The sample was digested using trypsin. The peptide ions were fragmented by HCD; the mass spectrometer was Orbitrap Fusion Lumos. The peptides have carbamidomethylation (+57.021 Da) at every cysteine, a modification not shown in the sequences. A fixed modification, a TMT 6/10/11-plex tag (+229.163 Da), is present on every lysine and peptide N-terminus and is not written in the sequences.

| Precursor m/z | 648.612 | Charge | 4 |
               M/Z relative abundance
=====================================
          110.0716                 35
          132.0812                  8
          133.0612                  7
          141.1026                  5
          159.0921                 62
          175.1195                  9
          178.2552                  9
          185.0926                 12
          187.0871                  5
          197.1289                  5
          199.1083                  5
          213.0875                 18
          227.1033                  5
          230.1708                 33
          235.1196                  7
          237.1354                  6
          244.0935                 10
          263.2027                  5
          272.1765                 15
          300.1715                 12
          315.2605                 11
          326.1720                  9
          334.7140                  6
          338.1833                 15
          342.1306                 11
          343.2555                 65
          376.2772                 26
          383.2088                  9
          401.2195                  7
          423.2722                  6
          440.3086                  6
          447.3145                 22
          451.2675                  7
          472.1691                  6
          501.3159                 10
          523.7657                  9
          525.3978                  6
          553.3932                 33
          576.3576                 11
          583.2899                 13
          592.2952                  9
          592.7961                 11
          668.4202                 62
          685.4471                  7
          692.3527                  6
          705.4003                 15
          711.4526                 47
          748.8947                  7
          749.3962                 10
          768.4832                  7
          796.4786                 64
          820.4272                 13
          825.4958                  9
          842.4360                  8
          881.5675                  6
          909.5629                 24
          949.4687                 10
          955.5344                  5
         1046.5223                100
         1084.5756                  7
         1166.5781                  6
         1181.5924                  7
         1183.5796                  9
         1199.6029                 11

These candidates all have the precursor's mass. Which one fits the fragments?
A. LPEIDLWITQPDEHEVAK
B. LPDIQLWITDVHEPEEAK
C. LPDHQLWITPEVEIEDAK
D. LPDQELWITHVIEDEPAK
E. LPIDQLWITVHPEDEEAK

Candidate E: LPIDQLWITVHPEDEEAK.

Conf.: 99%
Peak identities: 1046.5223 y7; 343.2555 b1; 796.4786 b5; 668.4202 b4; 159.0921 imm. W; 110.0716 imm. H; 553.3932 b3; 230.1708 intact tag; 376.2772 y1; 909.5629 b6; 447.3145 y2; 705.4003 y4; 272.1765 internal-LW-CO; 338.1833 internal-TVH; 820.4272 y5; 583.2899 y8-H2O(2+); 300.1715 internal-LW; 315.2605 a1; 592.7961 y8(2+) iso1; 576.3576 y3; 342.1306 internal-PED; 749.3962 y11(2+) iso1; 244.0935 internal-DQ; 949.4687 y6; 592.2952 y8(2+); 1183.5796 y8; 523.7657 y7(2+); 326.1720 internal-PID; 383.2088 internal-WIT-H2O; 401.2195 internal-WIT; 768.4832 a5; 748.8947 y11(2+); 235.1196 internal-HP; 451.2675 internal-ITVH; 881.5675 a6; 237.1354 internal-VH; 525.3978 a3; 692.3527 y10(2+); 440.3086 b2; 199.1083 internal-PE-CO; 227.1033 internal-PE